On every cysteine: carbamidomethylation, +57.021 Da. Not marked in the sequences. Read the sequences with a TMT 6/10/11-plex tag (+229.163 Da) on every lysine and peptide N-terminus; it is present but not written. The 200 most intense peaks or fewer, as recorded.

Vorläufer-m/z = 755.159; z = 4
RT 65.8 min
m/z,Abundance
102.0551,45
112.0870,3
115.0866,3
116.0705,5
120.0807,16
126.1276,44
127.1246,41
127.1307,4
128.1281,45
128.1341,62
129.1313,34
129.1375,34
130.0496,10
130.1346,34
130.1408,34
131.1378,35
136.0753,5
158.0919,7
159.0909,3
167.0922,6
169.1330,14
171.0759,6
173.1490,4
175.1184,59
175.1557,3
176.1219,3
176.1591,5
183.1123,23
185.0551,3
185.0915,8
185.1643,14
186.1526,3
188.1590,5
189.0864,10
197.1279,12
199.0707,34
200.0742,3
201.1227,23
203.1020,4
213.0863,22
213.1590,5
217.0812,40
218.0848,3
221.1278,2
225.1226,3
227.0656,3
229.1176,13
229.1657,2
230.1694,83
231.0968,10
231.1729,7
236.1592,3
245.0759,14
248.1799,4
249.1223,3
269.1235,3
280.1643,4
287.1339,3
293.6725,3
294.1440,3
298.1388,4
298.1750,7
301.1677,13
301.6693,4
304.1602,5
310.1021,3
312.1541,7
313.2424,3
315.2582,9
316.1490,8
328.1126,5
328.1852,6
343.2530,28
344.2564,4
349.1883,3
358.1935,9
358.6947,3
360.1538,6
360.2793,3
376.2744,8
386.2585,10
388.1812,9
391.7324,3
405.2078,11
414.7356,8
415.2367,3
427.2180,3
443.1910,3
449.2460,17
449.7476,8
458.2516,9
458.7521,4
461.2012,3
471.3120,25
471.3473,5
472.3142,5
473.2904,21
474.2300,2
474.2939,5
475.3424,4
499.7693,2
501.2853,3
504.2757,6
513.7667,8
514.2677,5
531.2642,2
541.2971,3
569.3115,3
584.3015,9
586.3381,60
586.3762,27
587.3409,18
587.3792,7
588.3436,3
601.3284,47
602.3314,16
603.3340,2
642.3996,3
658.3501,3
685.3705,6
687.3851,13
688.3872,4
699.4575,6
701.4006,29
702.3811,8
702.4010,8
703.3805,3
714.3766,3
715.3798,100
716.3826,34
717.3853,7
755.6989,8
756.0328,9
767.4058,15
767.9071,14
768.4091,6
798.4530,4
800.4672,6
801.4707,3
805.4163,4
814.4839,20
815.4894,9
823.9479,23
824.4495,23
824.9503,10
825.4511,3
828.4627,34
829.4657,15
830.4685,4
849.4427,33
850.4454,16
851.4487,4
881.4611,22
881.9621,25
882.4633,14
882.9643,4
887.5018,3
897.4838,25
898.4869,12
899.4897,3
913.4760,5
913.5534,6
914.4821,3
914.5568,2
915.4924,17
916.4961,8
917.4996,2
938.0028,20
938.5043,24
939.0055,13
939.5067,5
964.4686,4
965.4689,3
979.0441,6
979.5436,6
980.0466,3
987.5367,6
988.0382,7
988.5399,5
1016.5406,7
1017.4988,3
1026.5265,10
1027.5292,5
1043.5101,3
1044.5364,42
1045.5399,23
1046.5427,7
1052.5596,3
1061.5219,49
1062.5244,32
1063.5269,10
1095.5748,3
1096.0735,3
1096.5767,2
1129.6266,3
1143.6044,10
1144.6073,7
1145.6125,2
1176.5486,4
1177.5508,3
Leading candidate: LQDELSEVIDIKDPDFTPVTER
ID confidence: 90%
Molecular formula: C128[13C]8H219N29[15N]2O45
Monoisotopic mass: 3016.6010 Da
Intensity explained: 88%
Cleavages seen: 21 of 21
Source protein: Protein SHQ1 homolog (Shq1, Q7TMX5)
Protein positions: 163-184
Protein's organism: Mus musculus
Assigned peaks: 715.3798 b4, 230.1694 tag ion, 128.1341 tag reporter, 586.3381 b3, 175.1184 y1, 1061.5219 y9, 601.3284 y5, 102.0551 immonium E, 128.1281 tag reporter, 126.1276 tag reporter, 1044.5364 b7, 127.1246 tag reporter, 217.0812 int SE, 131.1378 tag reporter, 129.1375 tag reporter, 130.1408 tag reporter, 828.4627 b5, 716.3826 b4+i, 130.1346 tag reporter, 129.1313 tag reporter, 199.0707 int SE-18, 849.4427 y7, 1062.5244 y9+i, 701.4006 int DIKD, 343.2530 b1, 586.3762 int DIK, 471.3120 b2, 881.9621 y13^2+i, 897.4838 b6-18, 938.5043 y14^2+i, 824.4495 y12^2+i, 183.1123 int LS-18, 823.9479 y12^2, 201.1227 int LS, 1045.5399 b7+i, 213.0863 int DP, 881.4611 y13^2, 473.2904 int KD, 938.0028 y14^2, 587.3409 b3+i, 915.4924 b6, 120.0807 immonium F, 850.4454 y7+i, 602.3314 y5+i, 829.4657 b5+i, 767.4058 y11^2, 169.1330 int PV-28, 882.4633 y13^2+2i, 185.1643 int VI-28, 245.0759 int DE, 767.9071 y11^2+i, 687.3851 a4, 939.0055 y14^2+2i, 301.1677 y5^2, 229.1176 int EV, 898.4869 b6-18+i, 197.1279 int PV, 405.2078 y3, 1143.6044 b8, 1063.5269 y9+2i, 189.0864 int SE-28, 1026.5265 b7-18, 824.9503 y12^2+2i, 231.0968 int TE, 315.2582 a1, 584.3015 y5-17, 388.1812 y3-17, 185.0915 int DP-28, 916.4961 b6+i, 316.1490 int SEV, 702.4010 int DIKD+i, 702.3811 y6, 717.3853 b4+2i, 158.0919 y1-17, 298.1750 int TPV, 587.3792 int DIK+i, 1046.5427 b7+2i, 988.0382 y15^2+i, 231.1729 tag ion+i, 1016.5406 a7, 1144.6073 b8+i, 800.4672 a5, 328.1852 int VID, 987.5367 y15^2, 504.2757 y4, 685.3705 int KDPD, 768.4091 y11^2+2i, 699.4575 int IDIK, 979.5436 b13^2+i, 979.0441 b13^2, 360.1538 int PDF, 472.3142 b2+i, 939.5067 y14^2+3i, 1027.5292 b7-18+i, 328.1126 int DPD, 304.1602 y2, 988.5399 y15^2+2i, 474.2939 int KD+i, 213.1590 int VI, 471.3473 int IK, 964.4686 y8, 344.2564 b1+i, 851.4487 y7+2i, 1176.5486 y10, 688.3872 a4+i, 301.6693 y5^2+i, 203.1020 int TE-28, 830.4685 b5+2i, 127.1307 tag reporter, 882.9643 y13^2+3i, 298.1388 int SEV-18, 280.1643 int TPV-18, 899.4897 b6-18+2i, 176.1219 y1+i, 218.0848 int SE+i, 1096.0735 y17^2+i, 980.0466 b13^2+2i, 825.4511 y12^2+3i, 461.2012 int PDFT, 112.0870 immonium R-17, 801.4707 a5+i, 1043.5101 y9-18, 200.0742 int SE-18+i, 427.2180 int PVTE, 227.0656 int DE-18, 569.3115 b3-17, 287.1339 y2-17, 887.5018 a6, 249.1223 int FT, 588.3436 b3+2i, 703.3805 y6+i, 1095.5748 y17^2, 1177.5508 y10+i, 965.4689 y8+i, 1145.6125 b8+2i, 531.2642 y9^2, 1096.5767 y17^2+2i, 603.3340 y5+2i, 474.2300 y8-17^2, 221.1278 int FT-28, 917.4996 b6+2i

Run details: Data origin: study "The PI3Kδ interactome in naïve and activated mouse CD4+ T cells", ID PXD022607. Organism: Mus musculus. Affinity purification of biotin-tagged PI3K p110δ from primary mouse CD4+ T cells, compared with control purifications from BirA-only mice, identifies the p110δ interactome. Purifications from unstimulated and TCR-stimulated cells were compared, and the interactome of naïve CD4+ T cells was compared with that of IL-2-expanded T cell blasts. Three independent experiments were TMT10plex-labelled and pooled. The protein sample was treated with trypsin for digestion. Instrument: Q Exactive Plus (fragmentation by HCD).